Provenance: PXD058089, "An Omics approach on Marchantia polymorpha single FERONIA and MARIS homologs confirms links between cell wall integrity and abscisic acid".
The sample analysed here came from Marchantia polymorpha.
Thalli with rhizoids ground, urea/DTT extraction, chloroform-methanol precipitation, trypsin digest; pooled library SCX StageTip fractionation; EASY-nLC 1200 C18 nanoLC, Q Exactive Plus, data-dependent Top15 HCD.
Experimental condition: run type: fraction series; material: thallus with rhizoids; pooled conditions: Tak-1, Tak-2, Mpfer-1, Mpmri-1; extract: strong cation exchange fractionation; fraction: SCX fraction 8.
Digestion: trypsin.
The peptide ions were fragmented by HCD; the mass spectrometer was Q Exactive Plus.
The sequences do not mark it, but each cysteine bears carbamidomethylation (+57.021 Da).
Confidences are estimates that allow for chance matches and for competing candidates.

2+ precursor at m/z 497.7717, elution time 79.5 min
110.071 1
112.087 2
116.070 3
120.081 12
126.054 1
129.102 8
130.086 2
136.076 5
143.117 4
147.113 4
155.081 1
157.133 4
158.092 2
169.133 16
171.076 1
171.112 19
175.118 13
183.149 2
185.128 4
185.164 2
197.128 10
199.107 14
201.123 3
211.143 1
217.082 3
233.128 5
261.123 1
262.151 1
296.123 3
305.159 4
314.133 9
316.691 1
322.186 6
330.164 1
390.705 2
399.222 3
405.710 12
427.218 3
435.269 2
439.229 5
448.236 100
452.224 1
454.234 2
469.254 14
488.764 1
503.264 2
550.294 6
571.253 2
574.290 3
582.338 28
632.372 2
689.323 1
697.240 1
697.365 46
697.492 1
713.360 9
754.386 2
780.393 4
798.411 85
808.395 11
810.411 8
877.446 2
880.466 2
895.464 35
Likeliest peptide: VPTDLFFR (confident)
Modified residues: none | Chemical formula: C48H71N11O12 | Calculated mass: 993.5284 Da | Explained intensity: 77% | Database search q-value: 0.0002 | Order not fixed by the main ion series: none
Peak labels: 175.12: y_1 | 322.19: y_2 | 469.25: y_3 | 582.34: y_4 | 697.37: y_5 | 798.41: y_6 | 895.46: y_7 | 448.24: y_7 2+ | 197.13: b_2 | 158.09: y_1-NH3 | 305.16: y_2-NH3 | 452.22: y_3-NH3 | 390.71: y_6-H2O 2+ | 877.45: y_7-H2O | 439.23: y_7-H2O 2+ | 169.13: a_2 | 488.76: precursor-H2O 2+ | 171.11: internal PT-CO | 199.11: internal PT | 217.08: internal TD | 296.12: internal PTD-H2O | 314.13: internal PTD | 330.16: internal TDL | 427.22: internal PTDL | 112.09: imm. R-NH3 | 120.08: imm. F